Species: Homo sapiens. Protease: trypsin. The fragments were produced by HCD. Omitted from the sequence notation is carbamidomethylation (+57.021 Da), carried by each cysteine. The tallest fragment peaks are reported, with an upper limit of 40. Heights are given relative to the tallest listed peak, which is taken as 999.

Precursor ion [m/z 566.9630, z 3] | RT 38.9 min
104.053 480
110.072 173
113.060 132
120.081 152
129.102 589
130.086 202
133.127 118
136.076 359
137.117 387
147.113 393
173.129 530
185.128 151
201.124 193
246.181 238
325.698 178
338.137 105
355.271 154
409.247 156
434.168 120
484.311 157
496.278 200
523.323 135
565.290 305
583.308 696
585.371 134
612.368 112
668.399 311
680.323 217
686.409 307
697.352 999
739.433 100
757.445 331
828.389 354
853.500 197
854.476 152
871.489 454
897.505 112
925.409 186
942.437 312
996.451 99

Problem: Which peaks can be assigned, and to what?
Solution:
- 104.053: M immonium
- 129.102: y1-H2O
- 130.086: y1-NH3
- 136.076: Y immonium
- 147.113: y1
- 246.181: y2
- 338.137: SSY internal
- 355.271: b3
- 409.247: y3
- 484.311: b4
- 496.278: y4
- 583.308: y5
- 668.399: b6-H2O
- 680.323: y6-NH3
- 686.409: b6
- 697.352: y6
- 739.433: b7-H2O
- 757.445: b7
- 828.389: y7
- 871.489: b8
- 925.409: y8-NH3
- 942.437: y8
- 996.451: y9-NH3

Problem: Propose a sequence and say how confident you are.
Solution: KLIETTANMNSSYVK, almost certain

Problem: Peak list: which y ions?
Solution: y1, y2, y3, y4, y5, y6, y7 and y8.